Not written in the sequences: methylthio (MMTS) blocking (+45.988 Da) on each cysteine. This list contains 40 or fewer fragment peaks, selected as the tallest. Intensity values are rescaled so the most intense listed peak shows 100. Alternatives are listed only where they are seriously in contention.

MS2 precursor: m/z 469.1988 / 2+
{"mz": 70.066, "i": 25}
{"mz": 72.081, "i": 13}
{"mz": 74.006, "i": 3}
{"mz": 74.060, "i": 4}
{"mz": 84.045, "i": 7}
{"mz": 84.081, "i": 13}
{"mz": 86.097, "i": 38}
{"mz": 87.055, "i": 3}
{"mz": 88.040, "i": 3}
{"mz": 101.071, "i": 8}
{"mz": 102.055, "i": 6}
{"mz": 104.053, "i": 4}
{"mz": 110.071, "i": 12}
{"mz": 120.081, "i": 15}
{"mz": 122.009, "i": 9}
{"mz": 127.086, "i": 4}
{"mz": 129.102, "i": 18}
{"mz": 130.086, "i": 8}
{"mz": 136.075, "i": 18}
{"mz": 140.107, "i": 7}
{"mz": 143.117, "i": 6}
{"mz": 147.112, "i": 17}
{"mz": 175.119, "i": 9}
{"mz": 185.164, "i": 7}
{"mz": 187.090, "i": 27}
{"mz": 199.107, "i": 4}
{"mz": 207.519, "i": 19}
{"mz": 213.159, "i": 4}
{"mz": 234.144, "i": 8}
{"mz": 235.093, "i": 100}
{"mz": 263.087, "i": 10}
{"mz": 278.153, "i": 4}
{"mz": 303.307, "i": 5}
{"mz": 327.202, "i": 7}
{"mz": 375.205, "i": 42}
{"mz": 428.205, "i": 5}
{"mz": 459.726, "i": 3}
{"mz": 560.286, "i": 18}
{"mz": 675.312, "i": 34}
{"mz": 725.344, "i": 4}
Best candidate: CLDGQPMK
Confidence in the match: very high, 99%
Modifications: only the fixed ones
Chemical formula: C37H64N10O12S3
Source protein: Polymerase delta-interacting protein 3 (Poldip3, Q8BG81)
Taxon: Mus musculus
Measured neutral mass: 936.383 Da
Order taken from the database: C1-L2, G4-Q5
Assignments: 70.066 immonium P | 84.045 immonium Q-NH3 | 84.081 immonium K-NH3 | 86.097 immonium L/I | 88.040 immonium D | 101.071 immonium Q | 104.053 immonium M | 122.009 a1 | 129.102 y1-H2O | 130.086 y1-NH3 | 147.112 y1 | 235.093 a2 | 263.087 b2 | 278.153 y2 | 375.205 y3 | 560.286 y5 | 675.312 y6

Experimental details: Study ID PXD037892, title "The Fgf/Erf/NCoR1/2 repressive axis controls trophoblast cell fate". The sample derives from Mus musculus. Conditions of this sample: strain: TSGFP trophoblast stem cell line; material: trophoblast stem cells; genotype: Tbl1x-3xFlag overexpression; treatment: PD0325901; dose: 3 µM; extract: anti-FLAG co-immunoprecipitation of nuclear extract, on-bead digest; method: Q Exactive HF. The sample was digested using trypsin. The data were collected using HCD fragmentation.